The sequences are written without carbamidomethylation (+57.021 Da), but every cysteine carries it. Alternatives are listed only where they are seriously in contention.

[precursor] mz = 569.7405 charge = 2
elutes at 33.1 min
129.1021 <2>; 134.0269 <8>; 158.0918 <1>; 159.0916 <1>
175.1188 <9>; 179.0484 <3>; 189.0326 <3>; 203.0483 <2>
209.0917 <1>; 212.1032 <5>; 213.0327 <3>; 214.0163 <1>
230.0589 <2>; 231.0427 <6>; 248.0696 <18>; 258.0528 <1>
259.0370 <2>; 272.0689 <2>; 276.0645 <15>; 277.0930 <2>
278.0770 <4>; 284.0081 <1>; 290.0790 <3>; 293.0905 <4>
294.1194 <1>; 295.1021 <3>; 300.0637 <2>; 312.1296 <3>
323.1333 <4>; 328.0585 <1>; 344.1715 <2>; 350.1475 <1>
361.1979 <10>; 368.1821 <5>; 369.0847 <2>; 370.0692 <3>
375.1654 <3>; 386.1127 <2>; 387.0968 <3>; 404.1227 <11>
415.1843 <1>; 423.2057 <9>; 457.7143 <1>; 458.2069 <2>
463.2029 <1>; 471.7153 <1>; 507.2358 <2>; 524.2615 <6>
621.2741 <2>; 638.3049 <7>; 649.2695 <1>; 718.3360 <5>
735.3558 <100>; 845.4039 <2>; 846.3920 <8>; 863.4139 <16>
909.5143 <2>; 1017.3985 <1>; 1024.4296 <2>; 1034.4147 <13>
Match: N[Deamidated]CQPNYWR
Probability: 0.99
Modifications: deamidation on N1 | Chemical formula: C49H67N15O15S | Theoretical neutral mass: 1137.4662 Da | Precursor mass error: +0.2 ppm | Cleavages seen: 6 of 7 | Stretches of unproven order: N1-C2
Labelled peaks:
129.1021 <2> = unknown; 134.0269 <8> = unknown; 158.0918 <1> = y1-NH3; 159.0916 <1> = imm(W)
175.1188 <9> = y1; 179.0484 <3> = unknown; 189.0326 <3> = unknown; 203.0483 <2> = unknown
209.0917 <1> = unknown; 212.1032 <5> = int. PN; 213.0327 <3> = unknown; 214.0163 <1> = unknown
230.0589 <2> = unknown; 231.0427 <6> = unknown; 248.0696 <18> = a2; 258.0528 <1> = b2-H2O
259.0370 <2> = b2-NH3; 272.0689 <2> = unknown; 276.0645 <15> = b2; 277.0930 <2> = unknown
278.0770 <4> = unknown; 284.0081 <1> = unknown; 290.0790 <3> = unknown; 293.0905 <4> = unknown
294.1194 <1> = unknown; 295.1021 <3> = unknown; 300.0637 <2> = unknown; 312.1296 <3> = unknown
323.1333 <4> = unknown; 328.0585 <1> = unknown; 344.1715 <2> = y2-NH3; 350.1475 <1> = int. YW
361.1979 <10> = y2; 368.1821 <5> = y5^2+; 369.0847 <2> = unknown; 370.0692 <3> = unknown
375.1654 <3> = int. PNY; 386.1127 <2> = b3-H2O; 387.0968 <3> = b3-NH3; 404.1227 <11> = b3
415.1843 <1> = unknown; 423.2057 <9> = unknown; 457.7143 <1> = unknown; 458.2069 <2> = unknown
463.2029 <1> = unknown; 471.7153 <1> = unknown; 507.2358 <2> = y3-NH3; 524.2615 <6> = y3
621.2741 <2> = y4-NH3; 638.3049 <7> = y4; 649.2695 <1> = unknown; 718.3360 <5> = y5-NH3
735.3558 <100> = y5; 845.4039 <2> = unknown; 846.3920 <8> = y6-NH3; 863.4139 <16> = y6
909.5143 <2> = unknown; 1017.3985 <1> = unknown; 1024.4296 <2> = unknown; 1034.4147 <13> = unknown

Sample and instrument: The sample originates from Homo sapiens. enzyme=trypsin. The method of fragmentation was HCD.